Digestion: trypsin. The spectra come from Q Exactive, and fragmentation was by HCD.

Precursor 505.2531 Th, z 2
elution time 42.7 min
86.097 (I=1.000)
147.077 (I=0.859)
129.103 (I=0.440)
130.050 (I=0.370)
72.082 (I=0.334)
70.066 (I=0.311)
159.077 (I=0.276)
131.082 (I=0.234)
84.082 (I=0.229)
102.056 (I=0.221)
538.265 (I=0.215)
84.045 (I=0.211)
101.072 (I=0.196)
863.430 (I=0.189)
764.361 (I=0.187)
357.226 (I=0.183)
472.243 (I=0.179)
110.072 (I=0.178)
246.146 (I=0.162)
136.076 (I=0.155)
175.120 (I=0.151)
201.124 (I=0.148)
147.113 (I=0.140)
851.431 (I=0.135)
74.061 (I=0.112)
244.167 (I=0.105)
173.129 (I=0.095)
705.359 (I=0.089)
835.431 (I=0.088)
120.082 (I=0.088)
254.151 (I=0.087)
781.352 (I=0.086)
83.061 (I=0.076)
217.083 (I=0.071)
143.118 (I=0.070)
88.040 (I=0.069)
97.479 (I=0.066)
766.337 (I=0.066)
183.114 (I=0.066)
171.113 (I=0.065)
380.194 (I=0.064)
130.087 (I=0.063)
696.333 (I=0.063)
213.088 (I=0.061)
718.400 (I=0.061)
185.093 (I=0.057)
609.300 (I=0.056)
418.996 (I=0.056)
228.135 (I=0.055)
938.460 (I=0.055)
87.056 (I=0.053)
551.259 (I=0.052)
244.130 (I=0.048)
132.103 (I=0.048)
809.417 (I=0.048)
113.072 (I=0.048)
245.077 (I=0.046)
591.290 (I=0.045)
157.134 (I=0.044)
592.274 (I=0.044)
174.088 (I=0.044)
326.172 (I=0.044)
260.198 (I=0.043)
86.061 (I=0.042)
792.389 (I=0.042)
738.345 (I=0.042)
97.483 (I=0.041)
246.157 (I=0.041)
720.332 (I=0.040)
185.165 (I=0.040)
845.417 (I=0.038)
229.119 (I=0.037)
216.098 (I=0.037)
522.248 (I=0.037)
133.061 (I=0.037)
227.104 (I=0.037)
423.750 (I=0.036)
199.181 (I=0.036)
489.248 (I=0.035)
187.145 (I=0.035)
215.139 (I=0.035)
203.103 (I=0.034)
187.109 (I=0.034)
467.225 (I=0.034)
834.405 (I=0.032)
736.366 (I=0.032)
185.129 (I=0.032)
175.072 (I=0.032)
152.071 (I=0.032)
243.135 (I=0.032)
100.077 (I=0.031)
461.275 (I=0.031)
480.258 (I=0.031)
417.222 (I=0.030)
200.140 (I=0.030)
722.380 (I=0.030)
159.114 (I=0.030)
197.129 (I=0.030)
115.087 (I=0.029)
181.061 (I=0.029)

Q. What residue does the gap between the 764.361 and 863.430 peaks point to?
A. That is a gap of 99.069, so it matches valine (V) (residue mass 99.068).

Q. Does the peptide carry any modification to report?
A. No modification to report.

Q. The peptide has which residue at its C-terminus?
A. Glutamine (Q).

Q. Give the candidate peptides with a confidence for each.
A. ASLEHPEVQ (0.99)

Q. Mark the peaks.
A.
P immonium: 70.07
V immonium: 72.08
E-H2O immonium: 84.05
L/I immonium: 86.10
Q immonium: 101.07
E immonium: 102.06
H immonium: 110.07
y_1-NH3: 130.05
a_2: 131.08
y_1: 147.08
b_2: 159.08
internal SL-CO: 173.13
internal SL-H2O: 183.11
internal SL: 201.12
internal LE-CO: 215.14
internal PE: 227.10
y_2-H2O: 228.14
y_2-NH3: 229.12
internal LE: 243.14
a_3: 244.17
y_2: 246.15
b_3-H2O: 254.15
internal PEV: 326.17
internal LEH: 380.19
internal SLEH: 467.23
y_4: 472.24
b_5: 538.27
y_5-H2O: 591.29
y_5-NH3: 592.27
y_5: 609.30
y_6-H2O: 720.33
a_7: 736.37
y_6: 738.35
b_7: 764.36
y_7-NH3: 834.41
a_8: 835.43
b_8-H2O: 845.42
y_7: 851.43
b_8: 863.43
y_8: 938.46